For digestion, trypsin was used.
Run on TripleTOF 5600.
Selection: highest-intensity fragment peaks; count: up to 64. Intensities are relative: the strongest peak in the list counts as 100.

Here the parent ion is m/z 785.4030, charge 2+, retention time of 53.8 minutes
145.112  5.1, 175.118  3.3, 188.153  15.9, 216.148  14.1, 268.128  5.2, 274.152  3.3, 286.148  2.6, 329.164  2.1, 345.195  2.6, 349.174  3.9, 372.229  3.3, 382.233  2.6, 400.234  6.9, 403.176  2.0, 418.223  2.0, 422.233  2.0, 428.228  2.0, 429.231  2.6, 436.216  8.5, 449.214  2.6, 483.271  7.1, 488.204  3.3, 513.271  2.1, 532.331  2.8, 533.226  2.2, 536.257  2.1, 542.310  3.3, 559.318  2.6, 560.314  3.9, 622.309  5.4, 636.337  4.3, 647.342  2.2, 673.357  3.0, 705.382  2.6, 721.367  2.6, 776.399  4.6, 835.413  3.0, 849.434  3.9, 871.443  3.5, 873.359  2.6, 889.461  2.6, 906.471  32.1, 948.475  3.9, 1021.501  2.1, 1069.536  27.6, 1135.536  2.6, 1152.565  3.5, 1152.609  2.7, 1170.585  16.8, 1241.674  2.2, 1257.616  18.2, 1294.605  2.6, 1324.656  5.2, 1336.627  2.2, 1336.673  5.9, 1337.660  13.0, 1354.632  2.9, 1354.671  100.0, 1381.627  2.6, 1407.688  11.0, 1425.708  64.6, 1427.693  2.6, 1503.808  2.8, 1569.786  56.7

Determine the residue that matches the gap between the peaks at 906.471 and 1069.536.
Gap: 163.065 | Match: tyrosine (Y) | Residue mass: 163.063

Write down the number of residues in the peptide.
The peptide is 15 residues long.

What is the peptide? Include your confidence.
(+144.10)-APSTYGGGLSVSSSR
Est. probability: 99%

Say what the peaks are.
* 1354.671 = y14+
* 906.471 = y10+
* 1069.536 = y11+
* 1257.616 = y13+
* 1170.585 = y12+
* 188.153 = a1+
* 216.148 = b1+
* 436.216 = y4+
* 483.271 = b4-H2O+
* 400.234 = b3+
* 1336.673 = y14-H2O+
* 776.399 = parent-H2O++
* 1152.565 = y12-H2O+
* 175.118 = y1+
* 835.413 = b8+
* 721.367 = b6+

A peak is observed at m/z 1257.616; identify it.
The annotation at m/z 1257.616 is y13+, which stands for the last 13 residues (STYGGGLSVSSSR), charge 1+.